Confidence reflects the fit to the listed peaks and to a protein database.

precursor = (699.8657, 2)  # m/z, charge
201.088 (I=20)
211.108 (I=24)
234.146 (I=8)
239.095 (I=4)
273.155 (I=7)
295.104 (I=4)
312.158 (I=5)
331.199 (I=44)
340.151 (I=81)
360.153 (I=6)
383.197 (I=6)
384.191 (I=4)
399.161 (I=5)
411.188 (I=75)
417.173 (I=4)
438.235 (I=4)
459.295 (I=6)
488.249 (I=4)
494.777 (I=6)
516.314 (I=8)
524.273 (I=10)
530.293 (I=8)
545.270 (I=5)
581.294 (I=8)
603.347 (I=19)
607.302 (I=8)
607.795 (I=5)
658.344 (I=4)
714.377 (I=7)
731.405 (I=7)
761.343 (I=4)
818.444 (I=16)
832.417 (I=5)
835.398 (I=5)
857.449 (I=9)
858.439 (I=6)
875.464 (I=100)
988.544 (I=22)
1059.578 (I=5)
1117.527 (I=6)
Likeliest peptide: (pyro)-QVEALGSQSGKPSK, almost certain, 99%
Modifications: cyclisation to pyroglutamate on the N-terminus; Molecular formula: C59H99N17O22; Calculated monoisotopic mass: 1397.7151 Da; Precursor error: +1.3 ppm; Bonds covered: 11 of 13; Organism: Galleria mellonella; Stretches of unproven order: Q1-V2, S13-K14
Labelled peaks: 201.088: int EA, 211.108: b2, 234.146: y2, 273.155: int SGK, 312.158: a3, 331.199: y3, 340.151: b3, 360.153: int GSQS, 383.197: a4, 411.188: b4, 438.235: y9++, 459.295: y4, 494.777: y10++, 516.314: y5, 524.273: b5, 530.293: y11++, 581.294: b6, 603.347: y6, 714.377: y7-NH3, 731.405: y7, 818.444: y8, 857.449: y9-H2O, 858.439: y9-NH3, 875.464: y9, 988.544: y10, 1059.578: y11

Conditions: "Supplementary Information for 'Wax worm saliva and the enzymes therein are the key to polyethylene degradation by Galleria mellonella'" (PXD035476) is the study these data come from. Sample origin: Galleria mellonella. Conditions of this sample: material: saliva; time: larva; medium: beeswax. The peptides come from proteins digested with trypsin. Mass spectrometer used: Q Exactive HF.